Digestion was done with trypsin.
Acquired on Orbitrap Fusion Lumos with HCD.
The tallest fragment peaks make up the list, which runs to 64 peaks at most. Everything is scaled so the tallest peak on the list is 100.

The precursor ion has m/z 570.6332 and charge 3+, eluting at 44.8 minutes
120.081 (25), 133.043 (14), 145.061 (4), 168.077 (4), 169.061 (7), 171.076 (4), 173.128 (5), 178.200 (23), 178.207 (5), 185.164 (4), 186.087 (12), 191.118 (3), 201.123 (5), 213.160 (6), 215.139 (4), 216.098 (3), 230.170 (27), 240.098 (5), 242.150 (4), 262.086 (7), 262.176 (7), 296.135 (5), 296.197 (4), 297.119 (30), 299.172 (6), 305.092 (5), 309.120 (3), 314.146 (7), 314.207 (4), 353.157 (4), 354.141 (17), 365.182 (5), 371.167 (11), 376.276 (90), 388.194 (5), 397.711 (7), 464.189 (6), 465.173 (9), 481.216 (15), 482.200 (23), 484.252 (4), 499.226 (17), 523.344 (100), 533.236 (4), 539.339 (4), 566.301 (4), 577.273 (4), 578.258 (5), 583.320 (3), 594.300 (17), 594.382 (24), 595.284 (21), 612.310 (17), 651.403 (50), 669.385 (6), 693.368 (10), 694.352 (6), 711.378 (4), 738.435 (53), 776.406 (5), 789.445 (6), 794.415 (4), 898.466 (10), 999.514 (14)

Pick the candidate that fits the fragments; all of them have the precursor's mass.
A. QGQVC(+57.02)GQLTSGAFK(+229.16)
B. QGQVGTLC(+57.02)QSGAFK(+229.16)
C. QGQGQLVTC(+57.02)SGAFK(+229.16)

Candidate C. Count the b and y ions that match: 8 for A, 8 for B and 14 for C.

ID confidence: 0.99
Peak identities: 120.081 = imm(F) | 133.043 = imm(C(cam)) | 145.061 = internal-SG | 168.077 = b(2)-H2O | 169.061 = b(2)-NH3 | 173.128 = internal-VT-CO | 185.164 = internal-LV-CO | 186.087 = b(2) | 201.123 = internal-VT | 213.160 = internal-LV | 216.098 = internal-SGA | 230.170 = tag ion | 242.150 = internal-QL | 262.086 = internal-TC(+57.02) | 262.176 = y(2)++ | 296.135 = b(3)-H2O | 296.197 = internal-LVT-H2O | 297.119 = b(3)-NH3 | 299.172 = internal-GQL | 305.092 = internal-C(+57.02)SG | 314.146 = b(3) | 314.207 = internal-LVT | 353.157 = b(4)-H2O | 354.141 = b(4)-NH3 | 371.167 = b(4) | 376.276 = y(1) | 481.216 = b(5)-H2O | 482.200 = b(5)-NH3 | 499.226 = b(5) | 523.344 = y(2) | 594.300 = b(6)-H2O | 594.382 = y(3) | 595.284 = b(6)-NH3 | 612.310 = b(6) | 651.403 = y(4) | 693.368 = b(7)-H2O | 694.352 = b(7)-NH3 | 711.378 = b(7) | 738.435 = y(5) | 794.415 = b(8)-H2O | 898.466 = y(6) | 999.514 = y(7)